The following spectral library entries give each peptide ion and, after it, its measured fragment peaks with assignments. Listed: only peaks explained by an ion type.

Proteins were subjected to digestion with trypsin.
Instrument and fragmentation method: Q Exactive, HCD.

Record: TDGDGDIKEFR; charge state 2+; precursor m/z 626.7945
112.087 ... 1 "Imm-R-NH3"
145.061 ... 1 "int. DG-CO"
173.056 ... 7 "int. DG"
175.119 ... 17 "y1"
189.087 ... 20 "a2"
217.082 ... 40 "b2"
256.093 ... 1 "b3-H2O"
274.104 ... 9 "b3"
288.082 ... 4 "int. DGD"
322.187 ... 50 "y2"
345.103 ... 6 "int. DGDG"
346.708 ... 11 "y5++"
371.121 ... 4 "b4-H2O"
389.130 ... 13 "b4"
404.221 ... 1 "y6++"
423.728 ... 1 "y7-H2O++"
432.733 ... 30 "y7++"
446.153 ... 2 "b5"
451.230 ... 22 "y3"
490.246 ... 10 "y8++"
509.752 ... 6 "y9-H2O++"
518.757 ... 100 "y9++"
543.166 ... 8 "b6-H2O"
561.179 ... 12 "b6"
567.264 ... 5 "y10-H2O++"
576.270 ... 35 "y10++"
579.325 ... 27 "y4"
617.787 ... 38 "prec-H2O++"
646.268 ... 1 "a7"
656.251 ... 2 "b7-H2O"
674.263 ... 4 "b7"
692.409 ... 33 "y5"
807.439 ... 9 "y6"
846.446 ... 1 "y7-H2O"
864.457 ... 32 "y7"
913.389 ... 3 "b9-H2O"
931.394 ... 13 "b9"
979.481 ... 8 "y8"
1036.506 ... 35 "y9"
1151.526 ... 5 "y10"
Match confidence: 99%

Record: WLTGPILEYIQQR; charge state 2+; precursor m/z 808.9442
159.092 ... 25 "Imm-W"
175.119 ... 15 "y1"
272.177 ... 92 "a2"
300.173 ... 46 "b2"
303.179 ... 14 "y2"
401.219 ... 20 "b3"
431.234 ... 14 "y3"
707.384 ... 22 "y5"
836.415 ... 60 "y6"
949.507 ... 51 "y7"
1159.649 ... 63 "y9"
1216.675 ... 55 "y10"
1317.720 ... 100 "y11"
Match confidence: 99%